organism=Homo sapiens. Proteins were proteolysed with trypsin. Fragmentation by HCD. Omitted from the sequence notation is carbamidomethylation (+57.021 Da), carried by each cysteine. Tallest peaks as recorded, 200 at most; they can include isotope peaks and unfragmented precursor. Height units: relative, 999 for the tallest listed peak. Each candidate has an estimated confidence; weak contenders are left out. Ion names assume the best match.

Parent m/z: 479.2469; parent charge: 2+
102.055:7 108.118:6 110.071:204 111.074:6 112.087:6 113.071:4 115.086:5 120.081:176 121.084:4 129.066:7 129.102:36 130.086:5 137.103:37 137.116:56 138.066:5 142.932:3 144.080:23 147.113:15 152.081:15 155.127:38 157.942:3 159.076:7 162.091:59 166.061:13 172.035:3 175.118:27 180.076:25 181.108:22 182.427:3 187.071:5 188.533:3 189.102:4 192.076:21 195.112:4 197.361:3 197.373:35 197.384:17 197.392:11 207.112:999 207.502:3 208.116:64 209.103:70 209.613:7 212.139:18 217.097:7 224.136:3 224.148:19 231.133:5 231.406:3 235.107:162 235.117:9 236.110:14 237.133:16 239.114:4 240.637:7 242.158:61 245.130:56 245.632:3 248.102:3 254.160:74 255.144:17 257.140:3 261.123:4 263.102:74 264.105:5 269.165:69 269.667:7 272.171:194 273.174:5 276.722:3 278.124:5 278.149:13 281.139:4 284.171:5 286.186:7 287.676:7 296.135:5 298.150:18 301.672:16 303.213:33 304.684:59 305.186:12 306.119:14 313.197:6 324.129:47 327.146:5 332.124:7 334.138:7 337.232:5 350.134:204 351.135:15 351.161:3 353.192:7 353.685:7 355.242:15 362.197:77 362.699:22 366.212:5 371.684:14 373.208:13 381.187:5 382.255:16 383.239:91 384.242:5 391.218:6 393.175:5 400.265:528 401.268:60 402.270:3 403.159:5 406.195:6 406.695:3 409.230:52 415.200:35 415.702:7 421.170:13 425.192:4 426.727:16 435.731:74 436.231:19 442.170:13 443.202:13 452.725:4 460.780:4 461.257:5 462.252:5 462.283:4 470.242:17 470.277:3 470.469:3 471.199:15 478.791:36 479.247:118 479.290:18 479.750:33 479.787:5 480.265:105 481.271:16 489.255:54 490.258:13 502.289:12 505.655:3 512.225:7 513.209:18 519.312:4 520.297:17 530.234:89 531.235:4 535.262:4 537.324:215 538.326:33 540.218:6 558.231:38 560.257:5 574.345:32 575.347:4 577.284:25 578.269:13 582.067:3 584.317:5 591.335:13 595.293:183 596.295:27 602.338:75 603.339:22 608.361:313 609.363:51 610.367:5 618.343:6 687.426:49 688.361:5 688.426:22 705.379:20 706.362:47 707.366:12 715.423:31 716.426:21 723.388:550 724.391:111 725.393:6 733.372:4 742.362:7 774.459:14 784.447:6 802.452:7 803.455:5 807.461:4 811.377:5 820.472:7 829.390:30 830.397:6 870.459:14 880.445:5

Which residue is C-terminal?
Lysine, written K.

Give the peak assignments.
y1 +K = 147.113, y2 +R = 303.213, y3 +P = 400.265, y4 +H = 537.324, y4++ = 269.165, y5 +A = 608.361, y5++ = 304.684, y6 +D = 723.388, y6++ = 362.197, y7 +F = 870.459, y7++ = 435.731, b2 +SF = 235.107, b3 +D = 350.134, b4 +A = 421.170, b5 +H = 558.231, b7 +PR = 811.377, b7++ = 406.195, y1-H2O = 129.102, y1-NH3 = 130.086, y2-NH3 = 286.186, y3-H2O = 382.255, y3-NH3 = 383.239, y4-H2O = 519.312, y4-NH3 = 520.297, y5-NH3 = 591.335, y6-H2O = 705.379, y6-NH3 = 706.362, y6-H2O++ = 353.192, y6-NH3++ = 353.685, y7-H2O++ = 426.727, b2-H2O = 217.097, b3-H2O = 332.124, b4-H2O = 403.159, b5-H2O = 540.218, a2 = 207.112, a4 = 393.175, a5 = 530.234, parent-H2O++ = 470.242, parent++ = 479.247, internal DA-CO = 159.076, internal AH-CO = 181.108, internal DA = 187.071, internal AH = 209.103, internal HP = 235.117, internal PR = 254.160, internal FD = 263.102, internal DAH = 324.129, internal FDA = 334.138, internal HPR = 391.218, internal AHPR = 462.252, internal FDAH = 471.199, imm(H) = 110.071, imm(R-NH3) = 112.087, imm(F) = 120.081, imm(H) M+1 = 111.074, imm(F) M+1 = 121.084, a2 M+1 = 208.116, b2 M+1 = 236.110, internal FD M+1 = 264.105, y4++ M+1 = 269.667, y5++ M+1 = 305.186, b3 M+1 = 351.135, y6++ M+1 = 362.699, y3-NH3 M+1 = 384.242, y3 M+1 = 401.268, y3 M+2 = 402.270, b7++ M+1 = 406.695, y7++ M+1 = 436.231, parent++ M+1 = 479.750, a5 M+1 = 531.235, y4 M+1 = 538.326, y5 M+1 = 609.363, y5 M+2 = 610.367, y6-NH3 M+1 = 707.366, y6 M+1 = 724.391, y6 M+2 = 725.393

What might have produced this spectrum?
SFDAHPRK - 99%

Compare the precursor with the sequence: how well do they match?
The m/z calculates to 479.2487, so the error is -3.7 ppm.

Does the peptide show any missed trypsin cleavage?
After R7; 1 in total.

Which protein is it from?
C-Jun-amino-terminal kinase-interacting protein 4 (SPAG9, O60271), residues 1081 to 1088.